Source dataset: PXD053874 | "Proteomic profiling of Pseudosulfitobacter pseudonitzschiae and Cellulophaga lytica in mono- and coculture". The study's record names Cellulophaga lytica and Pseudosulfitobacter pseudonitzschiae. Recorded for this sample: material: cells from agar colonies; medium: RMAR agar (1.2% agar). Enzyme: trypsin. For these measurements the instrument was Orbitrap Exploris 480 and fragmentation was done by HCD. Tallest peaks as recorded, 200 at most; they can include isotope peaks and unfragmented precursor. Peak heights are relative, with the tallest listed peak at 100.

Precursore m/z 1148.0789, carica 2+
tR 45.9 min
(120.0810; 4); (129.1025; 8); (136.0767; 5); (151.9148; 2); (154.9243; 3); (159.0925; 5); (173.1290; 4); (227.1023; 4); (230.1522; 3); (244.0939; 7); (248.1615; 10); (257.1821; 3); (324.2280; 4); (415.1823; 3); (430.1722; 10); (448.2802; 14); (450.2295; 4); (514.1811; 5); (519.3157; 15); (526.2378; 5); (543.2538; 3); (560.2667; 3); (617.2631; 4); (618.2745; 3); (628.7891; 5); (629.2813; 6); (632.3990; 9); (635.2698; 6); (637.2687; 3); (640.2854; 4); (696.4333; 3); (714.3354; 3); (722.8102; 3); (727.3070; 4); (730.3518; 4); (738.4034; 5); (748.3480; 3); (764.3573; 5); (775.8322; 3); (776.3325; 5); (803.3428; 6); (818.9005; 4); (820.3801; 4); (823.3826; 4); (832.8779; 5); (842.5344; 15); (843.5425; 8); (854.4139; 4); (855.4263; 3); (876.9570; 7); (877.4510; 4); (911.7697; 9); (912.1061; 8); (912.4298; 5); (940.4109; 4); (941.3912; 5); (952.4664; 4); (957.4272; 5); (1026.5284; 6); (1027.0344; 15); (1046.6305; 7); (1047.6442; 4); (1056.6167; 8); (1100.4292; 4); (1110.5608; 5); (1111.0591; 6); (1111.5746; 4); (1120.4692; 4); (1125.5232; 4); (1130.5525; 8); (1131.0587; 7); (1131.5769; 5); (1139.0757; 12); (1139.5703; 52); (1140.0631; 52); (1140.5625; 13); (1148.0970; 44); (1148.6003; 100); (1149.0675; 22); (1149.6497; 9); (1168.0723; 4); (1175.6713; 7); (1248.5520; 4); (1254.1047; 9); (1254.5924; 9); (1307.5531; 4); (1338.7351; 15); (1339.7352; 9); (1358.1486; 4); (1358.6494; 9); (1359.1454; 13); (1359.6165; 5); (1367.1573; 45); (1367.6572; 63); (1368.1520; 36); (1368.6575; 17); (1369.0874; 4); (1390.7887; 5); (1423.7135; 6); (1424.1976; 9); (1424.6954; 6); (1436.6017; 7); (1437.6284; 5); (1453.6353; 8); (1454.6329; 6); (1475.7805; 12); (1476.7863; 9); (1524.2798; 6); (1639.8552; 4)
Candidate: QDWINYHYEGFPLIASLTK
Assignment confidence: 99%
Runners-up: -
Elemental formula: C109H155N25O30
Calculated mass: 2294.1372 Da
Bond coverage: 13 of 18
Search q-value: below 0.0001
Species: Cellulophaga lytica
Labelled peaks: 1139.5703 (prec-NH3^2+), 1140.0631 (prec-NH3^2+ isotope), 519.3157 (y5), 1338.7351 (y12), 842.5344 (y8), 448.2802 (y4), 1140.5625 (prec-NH3^2+ 2nd isotope), 1139.0757 (prec-H2O^2+), 1475.7805 (y13), 248.1615 (y2), 430.1722 (b3), 1476.7863 (y13 isotope), 1339.7352 (y12 isotope), 632.3990 (y6), 1453.6353 (b11), 843.5425 (y8 isotope), 129.1025 (y1-H2O), 1436.6017 (b11-NH3), 1046.6305 (y10), 1175.6713 (y11), 244.0939 (b2), 876.9570 (y15^2+), 803.3428 (b6-NH3), 1026.5284 (y17^2+), 1454.6329 (b11 isotope), 776.3325 (b12^2+ isotope), 159.0925 (immonium W), 957.4272 (b7), 136.0767 (immonium Y), 738.4034 (y13^2+), 526.2378 (b4-NH3), 823.3826 (b13-H2O^2+), 324.2280 (internal PLI), 877.4510 (y15^2+ isotope), 120.0810 (immonium F), 640.2854 (b5-NH3), 1120.4692 (b8), 820.3801 (b6), 940.4109 (b7-NH3), 727.3070 (b11^2+), 543.2538 (b4), 775.8322 (b12^2+), 230.1522 (y2-H2O)